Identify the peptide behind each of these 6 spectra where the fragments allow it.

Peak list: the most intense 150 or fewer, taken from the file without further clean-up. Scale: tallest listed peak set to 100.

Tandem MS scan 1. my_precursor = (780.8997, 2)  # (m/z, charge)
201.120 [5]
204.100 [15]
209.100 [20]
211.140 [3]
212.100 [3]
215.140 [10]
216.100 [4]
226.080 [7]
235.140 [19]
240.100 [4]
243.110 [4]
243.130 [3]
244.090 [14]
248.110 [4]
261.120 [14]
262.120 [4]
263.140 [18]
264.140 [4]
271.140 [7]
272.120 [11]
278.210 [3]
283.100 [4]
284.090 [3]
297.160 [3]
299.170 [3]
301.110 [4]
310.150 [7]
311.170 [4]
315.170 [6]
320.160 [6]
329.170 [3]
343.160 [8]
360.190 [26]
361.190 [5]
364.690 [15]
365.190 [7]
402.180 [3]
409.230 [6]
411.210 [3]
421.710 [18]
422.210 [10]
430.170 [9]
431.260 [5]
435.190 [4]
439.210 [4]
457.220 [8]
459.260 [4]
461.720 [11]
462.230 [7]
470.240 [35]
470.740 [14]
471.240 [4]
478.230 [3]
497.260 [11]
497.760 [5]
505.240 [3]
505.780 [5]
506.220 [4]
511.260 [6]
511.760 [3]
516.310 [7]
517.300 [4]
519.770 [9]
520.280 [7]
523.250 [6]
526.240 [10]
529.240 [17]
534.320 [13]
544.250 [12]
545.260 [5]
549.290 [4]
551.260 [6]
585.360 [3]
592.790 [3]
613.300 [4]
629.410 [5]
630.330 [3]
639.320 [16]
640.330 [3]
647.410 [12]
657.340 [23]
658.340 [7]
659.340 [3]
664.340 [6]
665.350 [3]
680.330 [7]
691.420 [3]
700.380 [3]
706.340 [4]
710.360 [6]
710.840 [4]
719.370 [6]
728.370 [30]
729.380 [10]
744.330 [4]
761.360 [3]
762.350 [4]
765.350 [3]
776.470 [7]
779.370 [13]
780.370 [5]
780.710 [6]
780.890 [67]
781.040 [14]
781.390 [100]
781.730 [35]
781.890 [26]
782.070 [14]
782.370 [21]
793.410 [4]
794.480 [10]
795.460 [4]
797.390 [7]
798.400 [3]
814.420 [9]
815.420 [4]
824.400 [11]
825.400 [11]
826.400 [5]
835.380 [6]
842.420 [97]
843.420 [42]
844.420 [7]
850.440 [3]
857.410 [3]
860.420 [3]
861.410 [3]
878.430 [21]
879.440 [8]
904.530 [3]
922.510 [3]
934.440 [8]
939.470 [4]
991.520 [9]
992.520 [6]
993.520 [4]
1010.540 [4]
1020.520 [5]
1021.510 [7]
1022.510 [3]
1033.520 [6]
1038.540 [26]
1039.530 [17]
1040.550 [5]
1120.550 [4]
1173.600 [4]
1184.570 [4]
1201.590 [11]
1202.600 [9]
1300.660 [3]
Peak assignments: 204.10 y_2 +NA, 261.12 y_3 +G, 360.19 y_4 +V, 523.25 y_5 +Y, 719.37 y_7 +PV, 209.10 b_2 +HA, 310.15 b_3 +T, 457.22 b_4 +F, 544.25 b_5 +S, 657.34 b_6 +I, 728.37 b_7 +A, 364.69 b_7 2+, 842.42 b_8 +N, 421.71 b_8 2+, 939.47 b_9 +P, 470.24 b_9 2+, 1038.54 b_10 +V, 519.77 b_10 2+, 1201.59 b_11 +Y, 1300.66 b_12 +V, 243.11 y_3-H2O, 244.09 y_3-NH3, 343.16 y_4-NH3, 506.22 y_5-NH3, 439.21 b_4-H2O, 526.24 b_5-H2O, 639.32 b_6-H2O, 710.36 b_7-H2O, 824.40 b_8-H2O, 825.40 b_8-NH3, 461.72 b_9-NH3 2+, 1020.52 b_10-H2O, 1021.51 b_10-NH3, 511.26 b_10-NH3 2+, 1184.57 b_11-NH3, 592.79 b_11-NH3 2+, 700.38 a_7, 814.42 a_8, 1010.54 a_10, 1173.60 a_11, 780.89 precursor 2+, 263.14 int(VY), 271.14 int(VGN), 299.17 int(IAN), 311.17 int(NPV), 320.16 int(ATF), 459.26 int(PVYV), 361.19 y_4 13C, 365.19 b_7 2+ 13C, 422.21 b_8 2+ 13C, 470.74 b_9 2+ 13C, 471.24 b_9 2+ 13C2, 511.76 b_10-NH3 2+ 13C, 658.34 b_6 13C, 659.34 b_6 13C2, 729.38 b_7 13C, 781.39 precursor 2+ 13C, 781.89 precursor 2+ 13C2, 815.42 a_8 13C, 826.40 b_8-NH3 13C, 843.42 b_8 13C, 844.42 b_8 13C2, 1022.51 b_10-NH3 13C, 1202.60 b_11 13C
Proposed peptide: HATFSIANPVYVGNA - 90%
Mods: none
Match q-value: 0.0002

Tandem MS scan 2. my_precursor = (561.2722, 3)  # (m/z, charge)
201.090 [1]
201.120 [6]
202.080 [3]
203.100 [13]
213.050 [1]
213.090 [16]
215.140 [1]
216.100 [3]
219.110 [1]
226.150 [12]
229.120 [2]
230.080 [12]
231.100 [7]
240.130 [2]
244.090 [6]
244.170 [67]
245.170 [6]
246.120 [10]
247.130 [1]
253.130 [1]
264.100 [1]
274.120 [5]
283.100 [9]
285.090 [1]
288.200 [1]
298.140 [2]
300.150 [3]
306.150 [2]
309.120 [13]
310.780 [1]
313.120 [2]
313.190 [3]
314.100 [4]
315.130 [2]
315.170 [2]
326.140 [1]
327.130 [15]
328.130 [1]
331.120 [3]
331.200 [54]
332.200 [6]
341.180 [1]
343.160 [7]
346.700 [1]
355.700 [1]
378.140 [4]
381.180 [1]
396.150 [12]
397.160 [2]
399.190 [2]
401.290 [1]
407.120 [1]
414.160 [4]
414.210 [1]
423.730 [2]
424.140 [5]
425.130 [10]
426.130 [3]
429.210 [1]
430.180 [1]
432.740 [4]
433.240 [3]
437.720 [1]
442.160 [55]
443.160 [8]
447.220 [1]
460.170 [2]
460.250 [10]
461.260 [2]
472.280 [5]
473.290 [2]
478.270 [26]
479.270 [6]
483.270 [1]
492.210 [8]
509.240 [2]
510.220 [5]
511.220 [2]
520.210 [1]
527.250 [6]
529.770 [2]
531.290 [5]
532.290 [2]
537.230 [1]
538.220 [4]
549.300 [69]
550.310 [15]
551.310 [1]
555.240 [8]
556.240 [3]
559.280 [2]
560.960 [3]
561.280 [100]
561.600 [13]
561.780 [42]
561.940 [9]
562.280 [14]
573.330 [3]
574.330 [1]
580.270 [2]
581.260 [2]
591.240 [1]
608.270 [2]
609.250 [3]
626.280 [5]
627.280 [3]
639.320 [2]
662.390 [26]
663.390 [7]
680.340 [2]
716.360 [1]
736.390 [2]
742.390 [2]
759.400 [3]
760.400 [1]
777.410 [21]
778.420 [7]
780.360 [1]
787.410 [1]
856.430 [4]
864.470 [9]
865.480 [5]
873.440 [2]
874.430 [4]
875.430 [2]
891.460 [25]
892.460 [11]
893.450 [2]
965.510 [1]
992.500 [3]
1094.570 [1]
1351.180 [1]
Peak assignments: 288.20 y_2 +LR, 472.28 y_4 +PS, 573.33 y_5 +T, 355.70 y_6 2+ +H, 864.47 y_8 +PG, 432.74 y_8 2+, 965.51 y_9 +T, 483.27 y_9 2+, 1094.57 y_10 +E, 274.12 b_2 +SW, 555.24 b_10 2+, 346.70 y_6-H2O 2+, 423.73 y_8-H2O 2+, 246.12 a_2, 433.24 y_8 2+ 13C, 574.33 y_5 13C, 865.48 y_8 13C
Proposed peptide: SWDQAETPGHTPSLR - 30%

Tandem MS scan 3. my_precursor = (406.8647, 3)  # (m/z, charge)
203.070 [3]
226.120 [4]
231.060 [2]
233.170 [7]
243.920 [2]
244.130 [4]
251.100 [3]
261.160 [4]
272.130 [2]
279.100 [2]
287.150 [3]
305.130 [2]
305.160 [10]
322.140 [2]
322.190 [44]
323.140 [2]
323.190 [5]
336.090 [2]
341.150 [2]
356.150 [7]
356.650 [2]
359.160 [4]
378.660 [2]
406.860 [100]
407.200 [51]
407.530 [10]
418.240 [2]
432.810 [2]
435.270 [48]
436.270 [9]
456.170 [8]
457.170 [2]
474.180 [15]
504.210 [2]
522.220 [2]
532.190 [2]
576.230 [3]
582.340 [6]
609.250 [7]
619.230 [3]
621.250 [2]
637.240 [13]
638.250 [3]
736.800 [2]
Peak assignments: 322.19 y_2 +FR, 435.27 y_3 +L, 582.34 y_4 +F, 231.06 b_2 +DD, 359.16 b_3 +K, 474.18 b_4 +D, 637.24 b_5 +Y, 305.16 y_2-NH3, 418.24 y_3-NH3, 341.15 b_3-H2O, 456.17 b_4-H2O, 619.23 b_5-H2O, 203.07 a_2, 609.25 a_5, 406.86 precursor 3+, 244.13 int(DK), 261.16 int(FL), 522.22 int(DKDY), 323.19 y_2 13C, 436.27 y_3 13C, 457.17 b_4-H2O 13C
Proposed peptide: DDKDYFLFR - 99%
Mods: none
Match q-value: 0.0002

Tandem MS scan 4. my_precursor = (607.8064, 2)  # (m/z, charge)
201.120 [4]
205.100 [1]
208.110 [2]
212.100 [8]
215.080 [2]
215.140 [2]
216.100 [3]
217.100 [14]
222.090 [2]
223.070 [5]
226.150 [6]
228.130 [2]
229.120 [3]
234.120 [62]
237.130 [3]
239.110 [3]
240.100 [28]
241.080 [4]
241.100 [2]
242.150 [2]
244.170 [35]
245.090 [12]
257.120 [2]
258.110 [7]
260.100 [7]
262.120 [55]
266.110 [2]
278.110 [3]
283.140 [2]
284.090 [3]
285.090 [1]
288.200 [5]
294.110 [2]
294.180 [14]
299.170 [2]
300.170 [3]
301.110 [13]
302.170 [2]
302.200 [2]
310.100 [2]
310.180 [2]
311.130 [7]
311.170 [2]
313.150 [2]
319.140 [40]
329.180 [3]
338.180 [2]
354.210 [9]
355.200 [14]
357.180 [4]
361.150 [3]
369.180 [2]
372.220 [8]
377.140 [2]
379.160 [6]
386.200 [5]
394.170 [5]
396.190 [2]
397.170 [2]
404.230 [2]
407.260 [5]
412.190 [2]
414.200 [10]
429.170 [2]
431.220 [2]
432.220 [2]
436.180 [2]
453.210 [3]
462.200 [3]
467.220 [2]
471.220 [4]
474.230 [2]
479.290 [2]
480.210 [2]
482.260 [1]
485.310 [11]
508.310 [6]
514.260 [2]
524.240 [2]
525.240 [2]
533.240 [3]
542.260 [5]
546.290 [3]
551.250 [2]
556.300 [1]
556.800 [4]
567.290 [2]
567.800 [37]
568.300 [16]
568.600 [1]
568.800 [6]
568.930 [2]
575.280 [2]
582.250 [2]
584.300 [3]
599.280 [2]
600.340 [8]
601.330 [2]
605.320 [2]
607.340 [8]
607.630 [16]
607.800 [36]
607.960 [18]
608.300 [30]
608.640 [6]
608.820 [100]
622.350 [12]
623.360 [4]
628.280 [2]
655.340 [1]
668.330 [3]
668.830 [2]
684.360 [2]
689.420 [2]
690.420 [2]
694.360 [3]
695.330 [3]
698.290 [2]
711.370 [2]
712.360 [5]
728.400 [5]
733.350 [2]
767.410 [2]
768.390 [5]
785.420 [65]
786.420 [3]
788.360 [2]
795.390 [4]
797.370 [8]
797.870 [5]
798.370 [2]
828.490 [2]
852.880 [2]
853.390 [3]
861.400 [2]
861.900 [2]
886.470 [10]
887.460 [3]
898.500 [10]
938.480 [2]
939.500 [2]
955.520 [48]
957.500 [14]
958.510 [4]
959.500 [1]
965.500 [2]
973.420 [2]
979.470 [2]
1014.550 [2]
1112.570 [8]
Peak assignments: 294.18 y_2 +FK, 407.26 y_3 +L, 508.31 y_4 +T, 622.35 y_5 +N, 785.42 y_6 +Y, 886.47 y_7 +T, 957.50 y_8 +A, 258.11 b_2 +EQ, 605.32 y_5-NH3, 767.41 y_6-H2O, 768.39 y_6-NH3, 939.50 y_8-H2O, 240.10 b_2-H2O, 241.08 b_2-NH3, 311.13 b_3-H2O, 599.28 precursor-NH3 2+, 607.80 precursor 2+, 311.17 int(NTL-H2O), 329.18 int(NTL), 361.15 int(TYN-H2O), 379.16 int(TYN), 480.21 int(TYNT), 608.30 precursor 2+ 13C, 786.42 y_6 13C, 958.51 y_8 13C
Proposed peptide: EQATYNTLFK - 99%
Mods: none
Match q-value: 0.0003

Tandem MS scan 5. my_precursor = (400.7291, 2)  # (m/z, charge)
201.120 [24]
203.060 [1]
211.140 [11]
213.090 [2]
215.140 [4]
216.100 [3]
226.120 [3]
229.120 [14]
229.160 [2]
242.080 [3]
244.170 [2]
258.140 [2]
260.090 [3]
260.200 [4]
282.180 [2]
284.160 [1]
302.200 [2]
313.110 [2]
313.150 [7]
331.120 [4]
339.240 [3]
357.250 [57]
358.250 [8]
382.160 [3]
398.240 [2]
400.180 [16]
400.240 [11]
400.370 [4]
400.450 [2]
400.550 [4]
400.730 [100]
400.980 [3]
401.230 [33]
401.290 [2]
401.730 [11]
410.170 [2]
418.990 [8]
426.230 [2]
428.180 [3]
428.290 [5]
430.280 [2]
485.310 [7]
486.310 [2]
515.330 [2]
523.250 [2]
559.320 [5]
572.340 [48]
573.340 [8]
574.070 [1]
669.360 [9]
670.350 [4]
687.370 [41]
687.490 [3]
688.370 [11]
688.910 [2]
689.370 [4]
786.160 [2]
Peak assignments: 260.20 y_2 +IK, 357.25 y_3 +P, 428.29 y_4 +A, 485.31 y_5 +G, 572.34 y_6 +S, 687.37 y_7 +D, 229.12 b_2 +LD, 339.24 y_3-H2O, 669.36 y_7-H2O, 670.35 y_7-NH3, 523.25 b_6-H2O, 201.12 a_2, 400.73 precursor 2+, 216.10 int(SGA), 226.12 int(GAP), 242.08 int(DSG-H2O), 260.09 int(DSG), 282.18 int(API), 313.15 int(SGAP), 358.25 y_3 13C, 401.23 precursor 2+ 13C, 401.73 precursor 2+ 13C2, 486.31 y_5 13C, 573.34 y_6 13C, 688.37 y_7 13C, 689.37 y_7 13C2
Proposed peptide: LDSGAPIK - 99%
Mods: none
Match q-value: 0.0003

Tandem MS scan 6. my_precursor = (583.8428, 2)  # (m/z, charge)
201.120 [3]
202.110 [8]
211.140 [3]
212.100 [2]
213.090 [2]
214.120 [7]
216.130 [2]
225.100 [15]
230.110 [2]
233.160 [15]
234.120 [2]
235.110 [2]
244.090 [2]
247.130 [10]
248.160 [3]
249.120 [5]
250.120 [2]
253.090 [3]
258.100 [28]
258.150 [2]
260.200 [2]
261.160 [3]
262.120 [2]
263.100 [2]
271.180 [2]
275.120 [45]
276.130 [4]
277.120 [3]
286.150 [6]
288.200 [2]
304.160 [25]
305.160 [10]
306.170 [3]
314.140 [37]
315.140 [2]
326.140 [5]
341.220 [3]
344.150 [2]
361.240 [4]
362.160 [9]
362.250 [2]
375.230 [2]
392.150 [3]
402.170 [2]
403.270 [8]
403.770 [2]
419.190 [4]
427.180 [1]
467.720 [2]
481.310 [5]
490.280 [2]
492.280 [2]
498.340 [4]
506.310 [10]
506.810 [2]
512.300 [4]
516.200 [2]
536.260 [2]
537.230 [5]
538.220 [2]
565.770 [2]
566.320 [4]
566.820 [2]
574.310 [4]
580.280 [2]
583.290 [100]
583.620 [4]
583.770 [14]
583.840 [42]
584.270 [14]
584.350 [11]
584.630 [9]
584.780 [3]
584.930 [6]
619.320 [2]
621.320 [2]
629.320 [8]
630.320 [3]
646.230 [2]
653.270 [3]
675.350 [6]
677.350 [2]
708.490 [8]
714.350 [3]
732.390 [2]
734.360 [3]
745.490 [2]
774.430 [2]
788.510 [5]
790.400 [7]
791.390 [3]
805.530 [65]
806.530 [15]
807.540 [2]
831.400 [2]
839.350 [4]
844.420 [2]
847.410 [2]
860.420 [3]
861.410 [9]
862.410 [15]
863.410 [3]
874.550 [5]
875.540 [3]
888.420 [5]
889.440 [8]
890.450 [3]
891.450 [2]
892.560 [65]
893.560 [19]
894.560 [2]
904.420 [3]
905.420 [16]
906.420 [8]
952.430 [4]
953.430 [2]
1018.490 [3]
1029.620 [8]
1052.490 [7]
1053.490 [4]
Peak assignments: 288.20 y_2 +LR, 498.34 y_4 +PI, 708.49 y_6 +PL, 805.53 y_7 +P, 403.27 y_7 2+, 892.56 y_8 +S, 1029.62 y_9 +H, 275.12 b_2 +HH, 362.16 b_3 +S, 271.18 y_2-NH3, 481.31 y_4-NH3, 788.51 y_7-NH3, 874.55 y_8-H2O, 875.54 y_8-NH3, 506.31 y_9-H2O 2+, 344.15 b_3-H2O, 247.13 a_2, 583.84 precursor 2+, 225.10 int(HS), 403.77 y_7 2+ 13C, 506.81 y_9-H2O 2+ 13C, 806.53 y_7 13C, 807.54 y_7 13C2, 893.56 y_8 13C, 894.56 y_8 13C2
Proposed peptide: HHSPPLPILR - 99%
Mods: none
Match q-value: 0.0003

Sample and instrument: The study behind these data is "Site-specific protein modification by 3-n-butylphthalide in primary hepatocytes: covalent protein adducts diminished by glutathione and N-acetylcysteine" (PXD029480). Origin (species): Rattus norvegicus. Enzyme used for proteolysis: trypsin. MS used: Q Exactive HF-X.